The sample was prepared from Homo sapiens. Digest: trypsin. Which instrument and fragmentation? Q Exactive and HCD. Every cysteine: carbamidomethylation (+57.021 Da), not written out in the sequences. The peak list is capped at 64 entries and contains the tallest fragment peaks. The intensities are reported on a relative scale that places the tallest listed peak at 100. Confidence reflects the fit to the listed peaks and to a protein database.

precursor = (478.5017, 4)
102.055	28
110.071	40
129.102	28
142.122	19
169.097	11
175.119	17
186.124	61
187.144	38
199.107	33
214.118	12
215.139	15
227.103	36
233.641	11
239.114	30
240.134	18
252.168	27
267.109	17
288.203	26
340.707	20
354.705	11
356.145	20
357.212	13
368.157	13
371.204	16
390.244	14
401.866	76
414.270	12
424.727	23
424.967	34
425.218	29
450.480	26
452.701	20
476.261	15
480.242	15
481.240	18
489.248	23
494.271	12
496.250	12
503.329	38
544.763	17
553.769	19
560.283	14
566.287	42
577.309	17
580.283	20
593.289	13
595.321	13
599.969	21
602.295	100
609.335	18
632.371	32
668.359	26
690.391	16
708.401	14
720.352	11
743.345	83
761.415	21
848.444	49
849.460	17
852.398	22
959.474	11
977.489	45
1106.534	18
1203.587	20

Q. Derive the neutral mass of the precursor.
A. The expression (m/z − 1.00728) × 4 evaluates to 1909.978 Da.

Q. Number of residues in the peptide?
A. The peptide has 16 residues.

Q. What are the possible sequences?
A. ITHEKVPEESEELRSK (high, 99%)

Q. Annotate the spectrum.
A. {"Imm-E": 102.055, "Imm-H": 110.071, "y1-H2O": 129.102, "a2": 187.144, "PE-CO internal": 199.107, "b2": 215.139, "PE internal": 227.103, "TH internal": 239.114, "y4²⁺": 252.168, "HE internal": 267.109, "b6²⁺": 354.705, "PEE internal": 356.145, "EKV internal": 357.212, "THE internal": 368.157, "y3": 390.244, "y10³⁺": 401.866, "y7²⁺": 424.727, "y14⁴⁺": 424.967, "y14⁴⁺+i": 425.218, "y8-H2O²⁺": 480.242, "b4": 481.240, "y8²⁺": 489.248, "HEKV internal": 494.271, "THEK internal": 496.250, "y4": 503.329, "y9-H2O²⁺": 544.763, "y9²⁺": 553.769, "y14³⁺": 566.287, "y10-H2O²⁺": 593.289, "y15³⁺": 599.969, "y10²⁺": 602.295, "b5": 609.335, "y5": 632.371, "b6-H2O": 690.391, "b6": 708.401, "y6": 761.415, "y7": 848.444, "y8-H2O": 959.474, "y8": 977.489, "y9": 1106.534, "y10": 1203.587}